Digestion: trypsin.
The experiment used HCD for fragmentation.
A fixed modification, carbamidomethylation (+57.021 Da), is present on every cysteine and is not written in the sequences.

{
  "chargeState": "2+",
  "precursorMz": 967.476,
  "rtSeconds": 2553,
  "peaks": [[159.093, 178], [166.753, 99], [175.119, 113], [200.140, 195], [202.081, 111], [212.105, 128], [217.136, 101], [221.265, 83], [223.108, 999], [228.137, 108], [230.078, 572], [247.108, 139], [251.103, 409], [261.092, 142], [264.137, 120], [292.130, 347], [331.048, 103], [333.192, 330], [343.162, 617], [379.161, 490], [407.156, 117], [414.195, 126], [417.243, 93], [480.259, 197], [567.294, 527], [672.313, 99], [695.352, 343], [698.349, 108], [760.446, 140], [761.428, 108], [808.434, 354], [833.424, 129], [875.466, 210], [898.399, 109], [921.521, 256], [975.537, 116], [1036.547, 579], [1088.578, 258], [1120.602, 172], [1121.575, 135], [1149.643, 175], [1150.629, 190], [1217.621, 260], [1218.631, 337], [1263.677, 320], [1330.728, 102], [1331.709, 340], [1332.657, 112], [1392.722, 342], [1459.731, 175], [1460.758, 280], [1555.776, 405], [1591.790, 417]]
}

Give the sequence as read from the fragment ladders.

A precursor at m/z 967.476 with charge 2+ means a neutral mass of 1932.937 Da.

Here is the y series, read from the C-terminus and starting from water plus a proton (19.018):
y2 333.192: +314.174 = a gap that may be K + W (this step gives no order)
y3 480.259: +147.067 = F
y4 567.294: +87.035 = S
y5 695.352: +128.058 = Q
y6 808.434: +113.082 = L/I
y7 921.521: +113.087 = L/I
y8 1036.547: +115.026 = D
y9 1149.643: +113.096 = L/I
y10 1263.677: +114.034 = N
y11 1392.722: +129.045 = E
y12 1555.776: +163.054 = Y
MH+ - last y ion: 378.17 = residues left unassigned

With a proton (1.007) as the starting point, the b ladder from the N-terminus reads:
b2 251.103: +250.096 = a gap that may be S + Y (this step gives no order)
b3 379.161: +128.058 = Q
b? 898.399: +519.238 = residues left unassigned

Sequence with mass gaps: [250.096]QYENLDLLQSF[314.174]. I and L are not distinguished.

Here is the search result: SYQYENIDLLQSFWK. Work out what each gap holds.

SY accounts for the 250.096 gap (calc. 250.095).
WK accounts for the 314.174 gap (calc. 314.174).
Calculated mass 1932.926 Da; observed 1932.937 Da.

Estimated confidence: very high, 99%
Identified fragments: {"159.093": "immonium W", "223.108": "a2", "251.103": "b2", "264.137": "internal YQ-CO", "292.130": "internal YQ", "333.192": "y2", "343.162": "internal NID", "379.161": "b3", "407.156": "internal YEN", "480.259": "y3", "567.294": "y4", "695.352": "y5", "808.434": "y6", "833.424": "y13-H2O++", "898.399": "b7", "921.521": "y7", "1036.547": "y8", "1149.643": "y9", "1263.677": "y10", "1392.722": "y11", "1555.776": "y12"}